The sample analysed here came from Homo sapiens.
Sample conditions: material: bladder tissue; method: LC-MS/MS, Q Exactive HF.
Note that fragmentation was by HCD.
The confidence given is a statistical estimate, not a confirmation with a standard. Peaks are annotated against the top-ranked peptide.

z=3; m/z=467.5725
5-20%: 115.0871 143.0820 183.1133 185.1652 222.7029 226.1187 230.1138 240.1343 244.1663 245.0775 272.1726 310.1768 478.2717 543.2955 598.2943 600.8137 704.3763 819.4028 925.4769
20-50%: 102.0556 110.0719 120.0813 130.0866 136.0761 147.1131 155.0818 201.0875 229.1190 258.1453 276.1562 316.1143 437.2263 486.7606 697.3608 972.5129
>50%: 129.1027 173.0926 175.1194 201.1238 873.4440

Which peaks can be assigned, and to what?
147.11 y1 +K; 276.16 y2 +E; 873.44 y8; 437.23 y8++; 972.51 y9 +V; 486.76 y9++; 600.81 y11++ +DI; 201.09 b2 +AE; 316.11 b3 +D; 129.10 y1-H2O; 130.09 y1-NH3; 258.15 y2-H2O; 697.36 y6-H2O; 173.09 a2; 230.11 internal GTA; 102.06 Imm-E

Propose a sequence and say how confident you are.
AEDIVGTARPDEK
Estimated confidence: 0.99
Other contenders: none close

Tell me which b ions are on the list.
b2 and b3.

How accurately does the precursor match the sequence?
+1.0 ppm, based on a calculated m/z of 467.5721.

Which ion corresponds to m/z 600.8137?
m/z 600.8137 corresponds to y11++, i.e. the last 11 residues (DIVGTARPDEK), charge 2+.

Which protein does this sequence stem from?
Alpha-actinin-1 (ACTN1, P12814), residues 224 to 236.